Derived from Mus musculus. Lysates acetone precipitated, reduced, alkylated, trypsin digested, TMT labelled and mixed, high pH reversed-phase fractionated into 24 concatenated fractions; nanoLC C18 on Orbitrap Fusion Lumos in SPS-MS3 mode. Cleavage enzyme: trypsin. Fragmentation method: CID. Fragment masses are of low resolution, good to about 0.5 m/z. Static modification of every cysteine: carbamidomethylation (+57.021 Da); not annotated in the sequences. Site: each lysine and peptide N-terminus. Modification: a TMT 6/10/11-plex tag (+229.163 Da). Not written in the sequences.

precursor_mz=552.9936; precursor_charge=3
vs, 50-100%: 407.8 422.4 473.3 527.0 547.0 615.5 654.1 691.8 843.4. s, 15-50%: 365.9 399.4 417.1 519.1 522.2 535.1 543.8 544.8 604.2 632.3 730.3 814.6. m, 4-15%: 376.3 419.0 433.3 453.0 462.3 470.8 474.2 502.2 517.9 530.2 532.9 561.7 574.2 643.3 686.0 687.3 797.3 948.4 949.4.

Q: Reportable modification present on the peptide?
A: None to report.

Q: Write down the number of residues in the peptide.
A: Residues: 12.

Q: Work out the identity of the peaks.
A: 376.3: y1+ +K; 433.3: y2+ +G; 604.2: y4+ +GN; 814.6: y6+ +PL; 407.8: y6++; 730.3: b5+; 843.4: b6+ +L; 422.4: b6++; 470.8: b7++ +P; 527.0: b8++ +L; 530.2: y3-NH3+; 632.3: b11-H2O++

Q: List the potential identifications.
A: {"TAEQALPLGNGK": "99%"}

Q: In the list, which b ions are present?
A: b5, b6, b7 and b8.

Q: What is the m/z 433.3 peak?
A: m/z 433.3 is y2+: the last 2 residues (GK), charge 1+.

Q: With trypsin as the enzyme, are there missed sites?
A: There are none.